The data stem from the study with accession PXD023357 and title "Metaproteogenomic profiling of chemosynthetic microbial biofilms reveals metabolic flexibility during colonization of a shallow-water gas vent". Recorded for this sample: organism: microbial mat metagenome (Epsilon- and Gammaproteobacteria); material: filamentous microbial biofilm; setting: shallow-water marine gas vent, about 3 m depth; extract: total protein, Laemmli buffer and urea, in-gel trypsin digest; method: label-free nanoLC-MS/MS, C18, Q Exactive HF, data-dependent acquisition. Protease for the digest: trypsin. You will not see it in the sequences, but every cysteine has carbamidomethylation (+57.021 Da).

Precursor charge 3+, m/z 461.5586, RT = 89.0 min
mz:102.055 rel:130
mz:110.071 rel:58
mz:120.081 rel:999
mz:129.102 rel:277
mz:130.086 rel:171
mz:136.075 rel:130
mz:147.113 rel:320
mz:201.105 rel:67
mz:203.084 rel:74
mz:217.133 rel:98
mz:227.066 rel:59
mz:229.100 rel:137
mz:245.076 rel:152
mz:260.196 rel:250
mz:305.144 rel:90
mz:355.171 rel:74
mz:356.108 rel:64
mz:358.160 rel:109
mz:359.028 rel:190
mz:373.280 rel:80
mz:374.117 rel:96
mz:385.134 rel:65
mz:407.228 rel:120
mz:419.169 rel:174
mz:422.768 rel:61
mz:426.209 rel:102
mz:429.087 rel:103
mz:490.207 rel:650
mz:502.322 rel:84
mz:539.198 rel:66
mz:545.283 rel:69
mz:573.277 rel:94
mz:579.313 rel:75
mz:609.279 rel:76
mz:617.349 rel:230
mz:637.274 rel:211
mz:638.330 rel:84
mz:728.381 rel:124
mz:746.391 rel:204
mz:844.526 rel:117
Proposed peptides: {"M[+15.9949]RDAFEDELLK": 0.99}
Modifications: oxidation on M1
Chemical formula: C59H95N15O21S
Precursor mass error: -0.6 ppm
Share of listed intensity explained: 75%
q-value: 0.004
Measured neutral mass: 1381.654 Da
Matched peaks: imm(E) = 102.06, imm(F) = 120.08, y1-H2O = 129.10, y1-NH3 = 130.09, y1 = 147.11, ED-H2O internal = 227.07, ED internal = 245.08, y2 = 260.20, b3-CH4SO = 355.17, EDE-H2O internal = 356.11, DEL internal = 358.16, y3 = 373.28, EDE internal = 374.12, b3 = 419.17, b4-CH4SO = 426.21, b4 = 490.21, y4 = 502.32, b5-CH4SO = 573.28, a5 = 609.28, y5 = 617.35, b5 = 637.27, y6-H2O = 728.38, y6 = 746.39